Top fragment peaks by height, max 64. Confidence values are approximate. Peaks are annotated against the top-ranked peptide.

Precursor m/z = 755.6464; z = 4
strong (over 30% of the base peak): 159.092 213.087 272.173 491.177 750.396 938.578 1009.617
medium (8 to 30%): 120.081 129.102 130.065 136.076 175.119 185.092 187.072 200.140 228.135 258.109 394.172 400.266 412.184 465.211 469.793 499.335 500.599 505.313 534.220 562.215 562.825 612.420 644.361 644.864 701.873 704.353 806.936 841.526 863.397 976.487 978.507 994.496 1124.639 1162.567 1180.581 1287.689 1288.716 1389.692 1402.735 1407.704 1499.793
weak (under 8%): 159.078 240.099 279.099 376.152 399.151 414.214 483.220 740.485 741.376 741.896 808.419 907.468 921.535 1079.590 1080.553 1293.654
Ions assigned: 136.076 immonium Y, 159.078 a2, 159.092 immonium W, 175.119 y1, 185.092 internal PD-28, 187.072 b2, 200.140 internal LN-28, 213.087 internal PD, 228.135 internal LN, 240.099 b3-18, 258.109 b3, 272.173 y2, 279.099 internal DY, 376.152 internal PDY, 400.266 y3, 412.184 b5-18, 414.214 internal WLN, 469.793 y8(2+), 483.220 b6-18, 491.177 internal PDYD, 499.335 y4, 500.599 y13(3+), 505.313 y9(2+), 562.215 internal PDYDA, 562.825 y10(2+), 612.420 y5, 644.361 y11(2+), 644.864 y11(2+) iso1, 701.873 y12(2+), 704.353 b14(2+), 740.485 y6, 750.396 y13(2+), 806.936 y14(2+), 841.526 y7, 863.397 b10-18, 938.578 y8, 976.487 b11-18, 994.496 b11, 1009.617 y9, 1124.639 y10, 1162.567 b12-18, 1180.581 b12, 1287.689 y11, 1293.654 b13, 1389.692 b14-18, 1402.735 y12, 1407.704 b14, 1499.793 y13
Proposed sequence: EGAATAVSHGLWLNIPDYDAPTQLVKPR
How sure: confident
Modifications: none
Formula: C136H211N37O41
Monoisotopic mass: 3018.5563 Da
Error: +0.1 ppm
Precursor neutral mass: 3018.556 Da
Stretches of unproven order: E1-G2, A4-L11

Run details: Sample from Solanum lycopersicum. Sample conditions: strain: Micro-Tom; material: stamens from 10 mm floral buds. Digestion protease: trypsin. Instrument of acquisition: Q Exactive.